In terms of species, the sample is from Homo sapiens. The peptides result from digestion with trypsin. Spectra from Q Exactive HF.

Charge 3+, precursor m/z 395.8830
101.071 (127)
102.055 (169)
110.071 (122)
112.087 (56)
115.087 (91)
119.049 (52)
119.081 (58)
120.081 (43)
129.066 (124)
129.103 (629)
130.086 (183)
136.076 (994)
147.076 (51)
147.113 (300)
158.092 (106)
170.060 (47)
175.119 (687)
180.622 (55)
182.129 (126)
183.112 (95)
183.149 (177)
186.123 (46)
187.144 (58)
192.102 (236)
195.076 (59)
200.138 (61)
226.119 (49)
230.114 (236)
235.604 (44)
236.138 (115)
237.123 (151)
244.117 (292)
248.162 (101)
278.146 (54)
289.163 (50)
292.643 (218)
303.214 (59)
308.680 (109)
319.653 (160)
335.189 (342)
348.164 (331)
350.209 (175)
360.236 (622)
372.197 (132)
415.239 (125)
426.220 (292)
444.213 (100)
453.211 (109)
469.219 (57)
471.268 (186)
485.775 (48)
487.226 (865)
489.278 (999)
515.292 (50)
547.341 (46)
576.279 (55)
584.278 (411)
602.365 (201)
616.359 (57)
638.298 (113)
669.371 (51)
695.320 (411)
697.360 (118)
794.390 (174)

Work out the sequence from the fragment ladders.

The precursor ion at m/z 395.8830 carries charge 3+, so its neutral mass is 1184.627 Da.

y-ion series, C-terminus onward, starting at 19.018 (water plus a proton):
y1 175.119: +156.101 = R
y2 303.214: +128.095 = K
y3 360.236: +57.022 = G
y4 489.278: +129.042 = E
y5 602.365: +113.087 = L/I
Subtracting the last y ion from MH+: 583.27 = a stretch of undetermined residues

b ions: N-terminus first, starting mass one proton (1.007):
b? 372.197: +371.190 = a stretch of undetermined residues
b? 487.226: +115.029 = D
b? 584.278: +97.052 = P
b? 697.360: +113.082 = L/I

Together the steps give [371.190 Da]DPLEGKR, with each open stretch written as its mass. Read L as L or I.

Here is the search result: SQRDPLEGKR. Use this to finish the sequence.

Gap 371.190 -> SQR (371.192)
Whole peptide: calculated 1184.626 Da, measured 1184.627.

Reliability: almost certain
Fragment matches: 489.28 y4; 487.23 b4; 175.12 y1; 360.24 y3; 584.28 b5; 244.12 b4^2+; 292.64 b5^2+; 602.37 y5; 471.27 y4-18; 350.21 y6^2+; 102.06 imm. E; 372.20 b3; 101.07 imm. Q; 697.36 b6; 236.14 y4-18^2+; 158.09 y1-17; 303.21 y2; 469.22 b4-18; 112.09 imm. R-17; 180.62 y3^2+; 669.37 a6; 485.78 y8^2+; 186.12 int GK; 235.60 b4-17^2+
Likely interfering peptide: YTQVGPDHNR, charge 3, m/z 396.19; its peaks: 289.16 y2; 426.22 y3; 638.30 y5; 695.32 y6; 794.39 y7